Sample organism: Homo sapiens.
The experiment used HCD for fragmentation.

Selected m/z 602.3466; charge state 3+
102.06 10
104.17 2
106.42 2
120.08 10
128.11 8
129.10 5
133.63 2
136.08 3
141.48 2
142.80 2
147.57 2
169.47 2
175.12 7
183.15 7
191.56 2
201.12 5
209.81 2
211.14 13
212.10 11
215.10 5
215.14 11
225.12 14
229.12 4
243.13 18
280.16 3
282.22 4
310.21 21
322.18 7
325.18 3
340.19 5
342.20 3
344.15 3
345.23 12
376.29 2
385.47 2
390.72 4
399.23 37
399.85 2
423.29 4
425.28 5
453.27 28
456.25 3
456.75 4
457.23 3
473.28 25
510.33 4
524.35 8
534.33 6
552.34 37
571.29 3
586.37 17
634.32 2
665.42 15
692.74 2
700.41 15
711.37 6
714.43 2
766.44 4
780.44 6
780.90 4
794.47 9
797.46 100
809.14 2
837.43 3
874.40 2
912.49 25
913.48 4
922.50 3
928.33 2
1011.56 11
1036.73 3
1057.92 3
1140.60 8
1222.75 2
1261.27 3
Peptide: (ac)-LSPLVLEVDPNIQAVR (99%)
PTMs: acetylation on the N-terminus | Chemical formula: C81H137N21O25 | Error: +4.7 ppm | Cleavages seen: 13 of 15 | Taxon: Homo sapiens | Order taken from the database: L1-S2, A14-V15
Explained peaks: 102.06 [immonium E] | 128.11 [a1] | 175.12 [y1] | 183.15 [internal PL-CO] | 201.12 [internal EV-CO] | 211.14 [internal PL] | 212.10 [internal PN] | 215.10 [internal VD] | 215.14 [a2] | 225.12 [b2-H2O] | 229.12 [internal EV] | 243.13 [b2] | 310.21 [internal PLV] | 322.18 [b3-H2O] | 340.19 [b3] | 342.20 [internal VLE] | 345.23 [y3] | 390.72 [y7-NH3++] | 399.23 [y7++] | 423.29 [internal PLVL] | 425.28 [a4] | 453.27 [b4] | 456.75 [y8++] | 457.23 [internal LEVD] | 473.28 [y4] | 524.35 [a5] | 534.33 [b5-H2O] | 552.34 [b5] | 586.37 [y5] | 665.42 [b6] | 700.41 [y6] | 780.44 [y7-NH3] | 794.47 [b7] | 797.46 [y7] | 912.49 [y8] | 1011.56 [y9] | 1140.60 [y10]